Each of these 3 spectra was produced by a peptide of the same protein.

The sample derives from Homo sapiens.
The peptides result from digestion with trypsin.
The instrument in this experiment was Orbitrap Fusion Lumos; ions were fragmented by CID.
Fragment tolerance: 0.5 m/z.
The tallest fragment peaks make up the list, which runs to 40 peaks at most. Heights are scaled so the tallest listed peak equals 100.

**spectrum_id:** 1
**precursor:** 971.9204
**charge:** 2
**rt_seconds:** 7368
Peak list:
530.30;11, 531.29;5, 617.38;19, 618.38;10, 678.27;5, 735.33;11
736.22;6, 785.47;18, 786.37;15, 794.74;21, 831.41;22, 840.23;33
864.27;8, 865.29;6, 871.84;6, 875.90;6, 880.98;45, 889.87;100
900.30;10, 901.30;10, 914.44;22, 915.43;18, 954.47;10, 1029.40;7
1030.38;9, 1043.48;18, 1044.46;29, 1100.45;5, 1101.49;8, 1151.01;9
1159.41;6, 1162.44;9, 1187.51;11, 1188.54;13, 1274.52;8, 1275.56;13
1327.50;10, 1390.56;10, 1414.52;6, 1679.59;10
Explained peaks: y8 = 900.30, y9 +E = 1029.40, b2 +[+229.1629]-WN = 530.30, b3 +S = 617.38, b5 +PA = 785.47, b6 +E = 914.44, b7 +E = 1043.48, b8 +G = 1100.45, b9 +S = 1187.51, b10 +S = 1274.52, b2 isotope = 531.29, b3 isotope = 618.38
Sequence: [+229.1629]-WNSPAEEGSSDC[+57.0215]EVF
Confidence: confident

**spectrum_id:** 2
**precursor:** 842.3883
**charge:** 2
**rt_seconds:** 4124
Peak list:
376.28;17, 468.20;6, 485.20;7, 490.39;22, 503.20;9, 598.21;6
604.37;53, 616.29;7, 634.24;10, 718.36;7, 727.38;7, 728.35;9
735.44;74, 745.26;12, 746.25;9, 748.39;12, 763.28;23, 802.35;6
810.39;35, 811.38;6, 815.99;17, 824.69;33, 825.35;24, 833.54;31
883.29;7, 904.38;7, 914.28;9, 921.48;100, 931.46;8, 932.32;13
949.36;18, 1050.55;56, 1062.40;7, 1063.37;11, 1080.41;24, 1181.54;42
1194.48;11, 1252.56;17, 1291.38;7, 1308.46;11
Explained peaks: y1 +K[+229.1629] = 376.28, y2 +N = 490.39, y3 +N = 604.37, y4 +M = 735.44, y5 +W = 921.48, y6 +E = 1050.55, y7 +M = 1181.54, y8 +A = 1252.56, y10^2 +NE = 748.39, b5 = 503.20, b6 +M = 634.24, b7 +E = 763.28, b8 +W = 949.36, b9 +M = 1080.41, b10 +N = 1194.48, b11 +N = 1308.46, y4-17 = 718.36, y5-17 = 904.38, b5-18 = 485.20, b6-18 = 616.29, b7-18 = 745.26, b8-18 = 931.46, b8-17 = 932.32, b9-18 = 1062.40, b9-17 = 1063.37, b11-17 = 1291.38, precursor-18^2 = 833.54
Sequence: STNEAMEWMNNK[+229.1629]
Confidence: confident

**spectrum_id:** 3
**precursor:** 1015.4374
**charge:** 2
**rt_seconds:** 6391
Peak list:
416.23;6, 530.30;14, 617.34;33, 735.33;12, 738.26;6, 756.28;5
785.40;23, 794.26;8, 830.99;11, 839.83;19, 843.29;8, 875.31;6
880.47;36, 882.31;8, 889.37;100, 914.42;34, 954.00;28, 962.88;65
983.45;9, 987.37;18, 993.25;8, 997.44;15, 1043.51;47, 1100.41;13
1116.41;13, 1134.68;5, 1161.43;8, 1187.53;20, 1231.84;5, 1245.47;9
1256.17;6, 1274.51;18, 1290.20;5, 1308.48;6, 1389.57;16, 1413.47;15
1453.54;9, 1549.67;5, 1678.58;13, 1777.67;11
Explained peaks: y6 = 756.28, y7 +S = 843.29, y9 +GS = 987.37, y10 +E = 1116.41, y11 +E = 1245.47, y13 +PA = 1413.47, b1 +[+229.1629]-W = 416.23, b2 +N = 530.30, b3 +S = 617.34, b5 +PA = 785.40, b6 +E = 914.42, b7 +E = 1043.51, b8 +G = 1100.41, b9 +S = 1187.53, b10 +S = 1274.51, b11 +D = 1389.57, b12 +C[+57.0215] = 1549.67, b13 +E = 1678.58, b14 +V = 1777.67, y6-18 = 738.26
Sequence: [+229.1629]-WNSPAEEGSSDC[+57.0215]EVFS
Confidence: confident

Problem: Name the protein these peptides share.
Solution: Heat shock 70 kDa protein 4 (HSPA4, P34932).

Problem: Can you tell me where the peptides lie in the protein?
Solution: WNSPAEEGSSDCEVF (406-420), WNSPAEEGSSDCEVFS (406-421), STNEAMEWMNNK (737-748).

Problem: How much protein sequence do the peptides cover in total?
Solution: Coverage: 28 of 840 residues, 3%.